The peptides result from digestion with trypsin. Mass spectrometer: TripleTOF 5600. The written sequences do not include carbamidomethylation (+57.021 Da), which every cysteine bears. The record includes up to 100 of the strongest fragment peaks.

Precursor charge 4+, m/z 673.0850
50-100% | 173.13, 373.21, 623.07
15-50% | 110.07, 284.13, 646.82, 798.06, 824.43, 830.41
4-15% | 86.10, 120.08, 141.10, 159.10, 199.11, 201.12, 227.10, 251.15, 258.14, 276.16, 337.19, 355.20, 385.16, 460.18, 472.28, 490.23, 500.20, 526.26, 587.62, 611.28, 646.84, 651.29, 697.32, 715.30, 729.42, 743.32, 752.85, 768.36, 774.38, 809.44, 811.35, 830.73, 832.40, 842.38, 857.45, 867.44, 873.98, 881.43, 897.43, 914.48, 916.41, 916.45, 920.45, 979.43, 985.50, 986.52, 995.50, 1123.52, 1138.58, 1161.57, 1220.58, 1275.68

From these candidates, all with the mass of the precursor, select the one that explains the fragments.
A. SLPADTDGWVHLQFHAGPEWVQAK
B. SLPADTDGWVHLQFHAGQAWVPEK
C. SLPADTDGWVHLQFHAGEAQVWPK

B. b and y ions matched: 10 for A, 13 for B and 10 for C.

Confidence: very high
Ions assigned: 373.21: y3, 173.13: a2, 798.06: y21+++, 824.43: y14++, 830.41: y22+++, 284.13: internal-PAD, 646.82: b12++, 110.07: immonium H, 995.50: y17++, 500.20: internal-PADTD, 276.16: y2, 199.11: internal-PE-CO, 774.38: y20+++, 472.28: y4, 914.48: y8, 227.10: internal-PE, 159.10: immonium W, 986.52: y17-H2O++, 201.12: b2, 251.15: internal-HL, 258.14: y2-H2O, 86.10: immonium L/I, 355.20: y3-H2O, 897.43: y8-NH3, 120.08: immonium F, 873.98: y15++, 985.50: y9, 460.18: internal-TDGW, 857.45: y7